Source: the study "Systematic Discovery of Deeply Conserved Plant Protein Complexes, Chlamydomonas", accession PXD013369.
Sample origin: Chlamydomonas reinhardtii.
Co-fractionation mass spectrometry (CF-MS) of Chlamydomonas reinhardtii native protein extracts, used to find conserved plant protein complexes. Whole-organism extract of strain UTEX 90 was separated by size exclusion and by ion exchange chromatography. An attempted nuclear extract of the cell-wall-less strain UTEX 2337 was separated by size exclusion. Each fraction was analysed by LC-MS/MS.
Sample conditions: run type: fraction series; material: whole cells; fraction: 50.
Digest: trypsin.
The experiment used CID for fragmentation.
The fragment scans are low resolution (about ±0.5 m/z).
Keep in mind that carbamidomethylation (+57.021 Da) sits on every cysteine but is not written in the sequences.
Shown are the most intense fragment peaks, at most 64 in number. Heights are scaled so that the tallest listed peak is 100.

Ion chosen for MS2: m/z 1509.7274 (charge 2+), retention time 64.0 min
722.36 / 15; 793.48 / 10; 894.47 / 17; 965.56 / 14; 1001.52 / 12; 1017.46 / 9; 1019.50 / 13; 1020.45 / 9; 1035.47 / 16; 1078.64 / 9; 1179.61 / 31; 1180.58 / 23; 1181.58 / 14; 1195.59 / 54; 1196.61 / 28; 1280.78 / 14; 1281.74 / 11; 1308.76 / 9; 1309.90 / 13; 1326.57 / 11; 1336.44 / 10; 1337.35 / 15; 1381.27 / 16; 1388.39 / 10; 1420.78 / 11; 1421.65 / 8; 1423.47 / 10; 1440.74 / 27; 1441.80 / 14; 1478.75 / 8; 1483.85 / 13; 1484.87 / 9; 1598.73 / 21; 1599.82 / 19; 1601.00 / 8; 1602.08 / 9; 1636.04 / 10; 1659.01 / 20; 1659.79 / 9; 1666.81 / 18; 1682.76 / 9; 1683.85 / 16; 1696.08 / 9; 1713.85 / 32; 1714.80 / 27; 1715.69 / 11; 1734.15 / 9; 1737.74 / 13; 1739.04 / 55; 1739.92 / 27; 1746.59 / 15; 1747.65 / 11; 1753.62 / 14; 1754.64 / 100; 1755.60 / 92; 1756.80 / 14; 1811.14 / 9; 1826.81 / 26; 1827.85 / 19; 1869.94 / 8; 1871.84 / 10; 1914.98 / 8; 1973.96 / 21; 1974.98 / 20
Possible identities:
1. M(+15.99)LGEVLSAVEFLDSACSDLATAYLDGVR (probable, 90%)
Chemical formula: C130H208N32O46S2 | Share of listed intensity explained: 29% | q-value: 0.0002 | Order not fixed by the main ion series: M1-E10, S14-A15, S17-D18, Y23-R28
Matched peaks: {"y6": 722.36, "y7": 793.48, "y8": 894.47, "y9": 965.56, "a10": 1017.46, "y10": 1078.64, "y12": 1280.78, "y12 iso1": 1281.74, "b13": 1420.78, "b13 iso1": 1421.65, "y13": 1440.74, "y13 iso1": 1441.80, "y15": 1598.73, "y15 iso1": 1599.82, "y16": 1713.85, "y16 iso1": 1714.80, "y17": 1826.81, "y17 iso1": 1827.85, "y18": 1973.96, "y18 iso1": 1974.98}